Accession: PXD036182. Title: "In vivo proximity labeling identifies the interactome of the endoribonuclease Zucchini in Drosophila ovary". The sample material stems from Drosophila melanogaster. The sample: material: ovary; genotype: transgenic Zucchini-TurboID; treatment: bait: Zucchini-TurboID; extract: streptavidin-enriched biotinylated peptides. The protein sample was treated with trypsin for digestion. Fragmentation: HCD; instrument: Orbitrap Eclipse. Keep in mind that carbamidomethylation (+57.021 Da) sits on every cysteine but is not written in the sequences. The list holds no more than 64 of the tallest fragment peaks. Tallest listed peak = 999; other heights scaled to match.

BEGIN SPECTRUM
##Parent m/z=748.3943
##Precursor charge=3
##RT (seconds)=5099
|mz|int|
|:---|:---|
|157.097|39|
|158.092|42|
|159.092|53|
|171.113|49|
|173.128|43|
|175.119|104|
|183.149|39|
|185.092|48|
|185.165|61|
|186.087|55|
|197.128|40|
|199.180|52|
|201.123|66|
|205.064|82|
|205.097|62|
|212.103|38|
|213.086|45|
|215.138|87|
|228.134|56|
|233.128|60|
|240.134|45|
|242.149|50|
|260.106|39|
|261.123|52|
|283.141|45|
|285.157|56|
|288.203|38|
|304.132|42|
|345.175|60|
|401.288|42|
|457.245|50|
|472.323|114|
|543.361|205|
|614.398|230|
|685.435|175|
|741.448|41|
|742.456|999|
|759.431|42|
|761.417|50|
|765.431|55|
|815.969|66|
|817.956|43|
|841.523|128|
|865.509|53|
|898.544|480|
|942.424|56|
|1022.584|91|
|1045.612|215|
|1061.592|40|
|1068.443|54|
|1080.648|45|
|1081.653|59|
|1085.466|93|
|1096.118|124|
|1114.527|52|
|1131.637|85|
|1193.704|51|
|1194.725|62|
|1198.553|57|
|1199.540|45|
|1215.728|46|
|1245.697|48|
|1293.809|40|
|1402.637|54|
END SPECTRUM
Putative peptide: SSNPYFGAGFGLFGVGAAAAILR 99%
Bond coverage: 13 of 22
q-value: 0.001
Termini: one end was not made by the enzyme
Fragment annotation: 157.097 is internal GV | 158.092 is y1-NH3 | 171.113 is internal GL | 175.119 is y1 | 186.087 is internal GAG | 205.097 is internal FG | 212.103 is internal NP | 228.134 is internal VGA | 233.128 is internal PY-CO | 261.123 is internal PY | 285.157 is internal GVGA | 288.203 is y2 | 401.288 is y3 | 472.323 is y4 | 543.361 is y5 | 614.398 is y6 | 685.435 is y7 | 742.456 is y8 | 841.523 is y9 | 898.544 is y10 | 1045.612 is y11 | 1068.443 is b11-NH3 | 1085.466 is b11 | 1198.553 is b12 | 1215.728 is y13 | 1402.637 is b14